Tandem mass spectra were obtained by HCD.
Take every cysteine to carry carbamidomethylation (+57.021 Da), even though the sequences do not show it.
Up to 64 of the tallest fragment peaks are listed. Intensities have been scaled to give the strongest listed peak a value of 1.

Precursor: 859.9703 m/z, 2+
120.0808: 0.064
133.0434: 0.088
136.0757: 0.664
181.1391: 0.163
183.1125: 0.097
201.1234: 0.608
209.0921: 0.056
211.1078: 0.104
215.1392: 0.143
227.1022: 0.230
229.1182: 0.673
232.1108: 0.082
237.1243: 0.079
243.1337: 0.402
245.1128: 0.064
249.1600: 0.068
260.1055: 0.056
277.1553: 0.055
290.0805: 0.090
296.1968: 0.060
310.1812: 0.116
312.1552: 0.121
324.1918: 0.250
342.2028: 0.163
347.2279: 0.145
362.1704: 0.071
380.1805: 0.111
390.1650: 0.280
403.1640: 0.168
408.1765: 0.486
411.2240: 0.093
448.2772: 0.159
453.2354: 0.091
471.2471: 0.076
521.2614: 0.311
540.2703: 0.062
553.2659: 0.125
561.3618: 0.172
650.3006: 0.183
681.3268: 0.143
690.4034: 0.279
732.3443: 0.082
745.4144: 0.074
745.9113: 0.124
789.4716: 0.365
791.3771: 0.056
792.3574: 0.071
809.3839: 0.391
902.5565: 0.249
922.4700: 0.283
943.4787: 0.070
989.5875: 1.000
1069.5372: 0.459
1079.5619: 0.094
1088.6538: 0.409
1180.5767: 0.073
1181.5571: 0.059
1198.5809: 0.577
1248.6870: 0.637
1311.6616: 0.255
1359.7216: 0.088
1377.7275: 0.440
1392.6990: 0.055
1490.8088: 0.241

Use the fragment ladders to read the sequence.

Precursor m/z 859.9703, charge 2+, neutral mass 1717.926 Da.

y-ion series, C-terminus onward, starting at 19.018 (water plus a proton):
y(n) 347.2279: +328.2101 = an unresolved gap
y(n) 448.2772: +101.0493 = T
y(n) 561.3618: +113.0846 = L/I
y(n) 690.4034: +129.0416 = E
y(n) 789.4716: +99.0682 = V
y(n) 902.5565: +113.0849 = L/I
y(n) 989.5875: +87.0310 = S
y(n) 1088.6538: +99.0663 = V
y(n) 1248.6870: +160.0332 = C(+57.02)
y(n) 1377.7275: +129.0405 = E
y(n) 1490.8088: +113.0813 = L/I
From the final y ion to the full peptide (MH+): 228.12 = a gap that could be D + L/I, or E + V

The b series goes from the N-terminus, and its starting value is a proton (1.007):
b2 229.1182: +228.1109 = a gap that could be D + L/I, or E + V, or M + P
b3 342.2028: +113.0846 = L/I
b4 471.2471: +129.0443 = E

Reading, N- to C-terminus: [228.1109 Da]LECVSLVELT[328.2101 Da] (unresolved stretches are given as masses). L = Leu or Ile.

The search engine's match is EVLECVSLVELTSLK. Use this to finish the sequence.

EV weighs 228.111, for the gap of 228.1109.
SLK weighs 328.211, for the gap of 328.2101.
Total: 1717.917 Da calculated, 1717.926 Da from the precursor.

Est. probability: 0.99
Identified fragments: {"347.2279": "y3", "448.2772": "y4", "561.3618": "y5", "690.4034": "y6", "789.4716": "y7", "902.5565": "y8", "989.5875": "y9", "1088.6538": "y10", "1248.6870": "y11", "1377.7275": "y12", "1490.8088": "y13", "745.9113": "y13++", "229.1182": "b2", "342.2028": "b3", "471.2471": "b4", "1359.7216": "y12-H2O", "211.1078": "b2-H2O", "324.1918": "b3-H2O", "453.2354": "b4-H2O", "201.1234": "a2", "215.1392": "LT internal", "232.1108": "CV-CO internal", "243.1337": "LE internal", "260.1055": "CV internal", "290.0805": "EC internal", "403.1640": "LEC internal", "133.0434": "imm(C(cam))"}